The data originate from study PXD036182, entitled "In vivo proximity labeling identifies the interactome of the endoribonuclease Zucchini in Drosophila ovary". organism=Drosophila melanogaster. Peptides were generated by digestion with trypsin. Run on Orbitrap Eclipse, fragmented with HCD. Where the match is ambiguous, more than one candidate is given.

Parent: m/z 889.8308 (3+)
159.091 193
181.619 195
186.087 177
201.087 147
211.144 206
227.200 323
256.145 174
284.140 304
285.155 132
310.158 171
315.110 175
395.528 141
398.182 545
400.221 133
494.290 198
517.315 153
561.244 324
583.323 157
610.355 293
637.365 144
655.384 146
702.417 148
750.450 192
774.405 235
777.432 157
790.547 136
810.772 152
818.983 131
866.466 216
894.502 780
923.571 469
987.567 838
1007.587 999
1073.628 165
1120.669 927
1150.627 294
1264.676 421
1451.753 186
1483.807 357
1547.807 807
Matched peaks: 517.315 y4; 777.432 y6 +LM[Oxidation]; 987.567 y8 +PL; 494.290 y8^2; 1150.627 y9 +Y; 1264.676 y10 +N; 1547.807 y12 +PW; 774.405 y12^2; 256.145 b5^2; 610.355 b6 +V; 894.502 b9 +VGQ; 1007.587 b10 +I; 1120.669 b11 +I; 923.571 y8-CH4SO; 1483.807 y12-CH4SO; 186.087 int. GQ; 211.144 int. IP; 284.140 int. PW; 285.155 int. VGQ; 398.182 int. PWN; 561.244 int. PWNY; 655.384 int. PLLM[Oxidation]LA; 159.091 imm(W)
Proposed peptide: KEPVGVVGQIIPWNYPLLM[Oxidation]LAWK (90%)
Modifications: oxidation on M19
Share of listed intensity explained: 76%
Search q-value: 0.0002
Precursor neutral mass: 2666.471 Da
Residues the ladder does not order: K1-G5, V7-Q9, P12-W13, P16-L17, L18-M19, L20-K23